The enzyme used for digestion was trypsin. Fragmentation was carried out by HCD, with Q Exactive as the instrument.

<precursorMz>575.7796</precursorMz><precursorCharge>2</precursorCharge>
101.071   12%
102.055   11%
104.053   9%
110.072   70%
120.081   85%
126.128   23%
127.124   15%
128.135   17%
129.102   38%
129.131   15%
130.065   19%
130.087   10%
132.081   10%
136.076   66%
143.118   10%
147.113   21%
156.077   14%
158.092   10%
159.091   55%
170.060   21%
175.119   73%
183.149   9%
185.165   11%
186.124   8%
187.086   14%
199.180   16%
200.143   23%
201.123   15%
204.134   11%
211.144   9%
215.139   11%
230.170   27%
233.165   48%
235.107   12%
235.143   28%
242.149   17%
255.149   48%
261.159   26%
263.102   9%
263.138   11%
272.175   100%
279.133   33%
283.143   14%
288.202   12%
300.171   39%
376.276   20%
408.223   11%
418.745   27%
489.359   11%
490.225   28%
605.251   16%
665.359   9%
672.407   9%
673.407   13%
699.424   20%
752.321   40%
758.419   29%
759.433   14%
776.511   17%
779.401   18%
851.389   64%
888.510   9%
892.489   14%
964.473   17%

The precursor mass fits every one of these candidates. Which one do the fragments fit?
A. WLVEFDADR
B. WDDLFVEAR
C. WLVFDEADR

Choose C, WLVFDEADR.

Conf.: 99%
Peak labels:
272.175: a2
120.081: imm(F)
175.119: y1
851.389: y7
159.091: imm(W)
752.321: y6
300.171: b2
490.225: y4
964.473: y8
605.251: y5
102.055: imm(E)
158.092: y1-NH3